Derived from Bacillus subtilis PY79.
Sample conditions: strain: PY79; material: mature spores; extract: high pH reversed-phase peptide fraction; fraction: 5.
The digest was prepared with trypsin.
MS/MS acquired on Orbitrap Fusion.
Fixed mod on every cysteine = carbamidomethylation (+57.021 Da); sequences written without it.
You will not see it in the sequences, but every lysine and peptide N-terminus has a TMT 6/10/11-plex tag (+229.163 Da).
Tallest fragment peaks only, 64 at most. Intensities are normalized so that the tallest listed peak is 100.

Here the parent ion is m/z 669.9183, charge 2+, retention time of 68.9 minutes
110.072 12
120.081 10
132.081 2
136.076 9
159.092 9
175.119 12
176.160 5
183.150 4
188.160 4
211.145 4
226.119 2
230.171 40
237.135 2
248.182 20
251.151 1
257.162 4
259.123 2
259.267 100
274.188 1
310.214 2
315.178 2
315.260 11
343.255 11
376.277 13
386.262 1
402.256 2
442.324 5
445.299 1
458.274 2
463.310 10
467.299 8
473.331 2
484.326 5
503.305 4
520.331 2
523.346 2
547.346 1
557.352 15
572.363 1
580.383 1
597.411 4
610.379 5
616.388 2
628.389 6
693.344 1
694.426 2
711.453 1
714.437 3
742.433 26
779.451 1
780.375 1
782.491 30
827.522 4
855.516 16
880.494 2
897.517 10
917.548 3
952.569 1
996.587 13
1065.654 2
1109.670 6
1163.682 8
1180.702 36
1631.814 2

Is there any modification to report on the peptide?
Yes, record deamidation on N3.

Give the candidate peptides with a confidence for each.
IVN(+0.98)ANLPIVR
Reliability: 0.99

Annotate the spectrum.
175.119 y1
230.171 intact tag
257.162 y2-NH3
274.188 y2
310.214 internal PIV
315.260 a1
343.255 b1
442.324 b2
467.299 y4-NH3
484.326 y4
557.352 b3
580.383 y5-NH3
597.411 y5
610.379 b4-H2O
628.389 b4
694.426 y6-NH3
711.453 y6
714.437 a5
742.433 b5
782.491 y7
827.522 a6
855.516 b6
880.494 y8-NH3
897.517 y8
952.569 b7
996.587 y9
1065.654 b8

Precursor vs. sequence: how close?
A theoretical m/z of 669.9190 puts the error at -1.0 ppm.

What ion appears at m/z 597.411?
The peak at m/z 597.411 is the ion y5, which here means the last 5 residues (LPIVR), charge 1+.

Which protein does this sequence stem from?
Threonine--tRNA ligase 1 (thrS, P18255), residues 130 to 139.